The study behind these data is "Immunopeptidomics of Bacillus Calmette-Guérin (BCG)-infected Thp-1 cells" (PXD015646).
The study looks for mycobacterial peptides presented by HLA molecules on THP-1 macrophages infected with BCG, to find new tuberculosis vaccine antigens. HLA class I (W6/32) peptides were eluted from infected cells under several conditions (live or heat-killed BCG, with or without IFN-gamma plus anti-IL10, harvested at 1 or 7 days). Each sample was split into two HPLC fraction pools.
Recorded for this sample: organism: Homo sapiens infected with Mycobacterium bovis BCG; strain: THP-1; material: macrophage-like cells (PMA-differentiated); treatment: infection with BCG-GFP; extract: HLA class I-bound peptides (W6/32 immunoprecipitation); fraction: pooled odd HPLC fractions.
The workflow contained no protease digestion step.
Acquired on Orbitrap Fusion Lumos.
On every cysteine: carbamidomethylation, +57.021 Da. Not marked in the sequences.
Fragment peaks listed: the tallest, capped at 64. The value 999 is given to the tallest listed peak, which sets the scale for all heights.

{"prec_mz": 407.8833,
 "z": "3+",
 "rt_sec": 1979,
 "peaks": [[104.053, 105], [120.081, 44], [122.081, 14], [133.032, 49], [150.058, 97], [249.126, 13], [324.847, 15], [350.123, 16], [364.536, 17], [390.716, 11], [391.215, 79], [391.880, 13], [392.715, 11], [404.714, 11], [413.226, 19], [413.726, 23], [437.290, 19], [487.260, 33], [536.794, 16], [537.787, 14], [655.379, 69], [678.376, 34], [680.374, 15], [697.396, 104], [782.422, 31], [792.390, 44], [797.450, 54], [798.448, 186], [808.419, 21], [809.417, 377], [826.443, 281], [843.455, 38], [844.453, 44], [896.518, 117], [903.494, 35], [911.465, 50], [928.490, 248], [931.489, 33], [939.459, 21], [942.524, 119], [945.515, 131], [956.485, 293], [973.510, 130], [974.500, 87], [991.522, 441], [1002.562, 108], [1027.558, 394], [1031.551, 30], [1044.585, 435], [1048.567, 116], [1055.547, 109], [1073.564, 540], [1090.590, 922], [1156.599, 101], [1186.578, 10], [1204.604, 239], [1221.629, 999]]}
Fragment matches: y1 150.058, y2 249.126, y8 1090.590, b5 697.396, b6 826.443, b6++ 413.726, b7 973.510, b7++ 487.260, b8++ 536.794, y8-NH3 1073.564, b5-NH3 680.374, b6-NH3 809.417, b7-NH3 956.485, b8-NH3 1055.547, a6 798.448, a7 945.515, precursor 1221.629, immonium M 104.053, immonium F 120.081
Rank 1: MPRRREFVM
Confidence: 99%
Modifications: none
Explained intensity: 58%
Backbone bonds with an ion: 5 of 8
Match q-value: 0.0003
Measured neutral mass: 1220.628 Da